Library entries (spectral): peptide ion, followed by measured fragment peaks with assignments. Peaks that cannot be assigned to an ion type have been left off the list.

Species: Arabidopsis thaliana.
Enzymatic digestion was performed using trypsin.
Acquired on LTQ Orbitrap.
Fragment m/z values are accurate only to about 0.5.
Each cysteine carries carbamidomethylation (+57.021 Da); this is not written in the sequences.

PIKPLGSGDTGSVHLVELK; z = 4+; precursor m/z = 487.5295
183.20	3	a2
211.12	2	b2
260.30	24	y2
371.28	3	y3-H2O
520.49	14	b16³⁺
542.05	13	y10²⁺
557.66	37	b17-H2O³⁺
563.62	100	b17³⁺
579.88	22	y17³⁺
601.43	9	y5
602.38	3	y5 isotope
605.69	8	b13²⁺
674.05	3	b14²⁺
738.58	4	y6
805.16	7	y16²⁺
844.71	7	b17²⁺
Estimated probability: 0.99